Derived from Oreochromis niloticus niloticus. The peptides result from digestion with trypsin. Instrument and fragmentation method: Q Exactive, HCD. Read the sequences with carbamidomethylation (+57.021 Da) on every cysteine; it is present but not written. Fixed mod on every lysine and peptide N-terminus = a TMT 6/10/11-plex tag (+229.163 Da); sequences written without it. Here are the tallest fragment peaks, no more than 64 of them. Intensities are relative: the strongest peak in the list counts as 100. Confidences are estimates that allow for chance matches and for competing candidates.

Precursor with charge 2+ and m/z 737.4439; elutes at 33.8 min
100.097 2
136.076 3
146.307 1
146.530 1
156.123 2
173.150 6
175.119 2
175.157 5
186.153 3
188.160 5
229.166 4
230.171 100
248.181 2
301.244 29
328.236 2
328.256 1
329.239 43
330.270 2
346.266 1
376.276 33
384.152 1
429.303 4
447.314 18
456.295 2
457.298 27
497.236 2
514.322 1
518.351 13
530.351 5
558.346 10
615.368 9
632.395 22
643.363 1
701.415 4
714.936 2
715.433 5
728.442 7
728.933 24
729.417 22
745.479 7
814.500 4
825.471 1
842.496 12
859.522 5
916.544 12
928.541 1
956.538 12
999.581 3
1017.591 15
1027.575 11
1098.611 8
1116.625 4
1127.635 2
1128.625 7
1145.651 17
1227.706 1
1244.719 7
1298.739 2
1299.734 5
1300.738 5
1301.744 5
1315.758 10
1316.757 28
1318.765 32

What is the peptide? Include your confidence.
VQTGNINAAK, secure, 99%

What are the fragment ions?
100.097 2 none
136.076 3 none
146.307 1 none
146.530 1 none
156.123 2 none
173.150 6 none
175.119 2 none
175.157 5 none
186.153 3 none
188.160 5 none
229.166 4 none
230.171 100 whole tag
248.181 2 none
301.244 29 a(1)
328.236 2 none
328.256 1 none
329.239 43 b(1)
330.270 2 none
346.266 1 none
376.276 33 y(1)
384.152 1 none
429.303 4 a(2)
447.314 18 y(2)
456.295 2 none
457.298 27 b(2)
497.236 2 none
514.322 1 none
518.351 13 y(3)
530.351 5 a(3)
558.346 10 b(3)
615.368 9 b(4)
632.395 22 y(4)
643.363 1 none
701.415 4 a(5)
714.936 2 none
715.433 5 none
728.442 7 precursor-H2O++
728.933 24 precursor-NH3++
729.417 22 b(5)
745.479 7 y(5)
814.500 4 a(6)
825.471 1 b(6)-NH3
842.496 12 b(6)
859.522 5 y(6)
916.544 12 y(7)
928.541 1 a(7)
956.538 12 b(7)
999.581 3 y(8)-H2O
1017.591 15 y(8)
1027.575 11 b(8)
1098.611 8 b(9)
1116.625 4 none
1127.635 2 y(9)-H2O
1128.625 7 y(9)-NH3
1145.651 17 y(9)
1227.706 1 none
1244.719 7 none
1298.739 2 none
1299.734 5 none
1300.738 5 none
1301.744 5 none
1315.758 10 none
1316.757 28 none
1318.765 32 none

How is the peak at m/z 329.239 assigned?
The peak at m/z 329.239 is assigned to b(1), which represents the first residue (V), charge 1+.

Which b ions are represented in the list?
b1, b2, b3, b4, b5, b6, b7, b8 and b9.